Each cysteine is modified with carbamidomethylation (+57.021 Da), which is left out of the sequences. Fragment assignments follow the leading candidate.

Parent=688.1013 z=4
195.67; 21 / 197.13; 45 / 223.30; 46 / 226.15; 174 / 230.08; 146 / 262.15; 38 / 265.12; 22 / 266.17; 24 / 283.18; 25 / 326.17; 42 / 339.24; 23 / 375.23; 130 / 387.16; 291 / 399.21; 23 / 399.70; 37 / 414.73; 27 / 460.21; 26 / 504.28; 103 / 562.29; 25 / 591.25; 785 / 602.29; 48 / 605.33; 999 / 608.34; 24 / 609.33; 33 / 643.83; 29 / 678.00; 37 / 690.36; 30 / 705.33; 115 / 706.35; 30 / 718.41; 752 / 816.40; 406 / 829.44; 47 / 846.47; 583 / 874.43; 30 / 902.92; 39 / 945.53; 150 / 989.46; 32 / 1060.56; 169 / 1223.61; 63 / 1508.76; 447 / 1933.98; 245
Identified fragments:
y2+ +SR 262.15
y3+ +I 375.23
y4+ +E 504.28
y5+ +T 605.33
y6+ +I 718.41
y7+ +Q 846.47
y8+ +V 945.53
y9+ +D 1060.56
y10+ +Y 1223.61
y17+ 1933.98
b3+ +RDN[Deamidated] 387.16
b5+ +FG 591.25
b7+ +PK 816.40
b16++ 902.92
b16+++ 602.29
b18+++ +VQ 678.00
y7-NH3+ 829.44
y7-H2O++ 414.73
b7-H2O++ 399.70
b10-H2O++ 562.29
b13-H2O++ 690.36
int PV 197.13
int PK 226.15
int GPK 283.18
int PVE 326.17
Leading candidate: RDN[Deamidated]FGPKPVEAGKEYDVQITEISR
Confidence: confident, 98%
Modifications: deamidation on N3 | Formula: C120H189N33O41 | Calculated mass: 2748.3719 Da | Matched intensity: 83% | Bond coverage: 12 of 23 | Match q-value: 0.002 | Source protein: TRAM domain-containing protein (NVIE_003690, A0A060HGU0) | Taxon: Nitrososphaera viennensis | Neutral mass: 2748.376 Da

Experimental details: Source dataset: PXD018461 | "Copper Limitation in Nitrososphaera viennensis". The sample material stems from Nitrososphaera viennensis EN76. Sample conditions: strain: EN76; material: cells; treatment: copper limitation (TETA chelator); time: 13 days; extract: TRIzol protein extract. Cleaved with trypsin. The instrument used was Q Exactive Plus. The peak lists were processed by MaxQuant, which moves fragments of known charge to their 1+ m/z.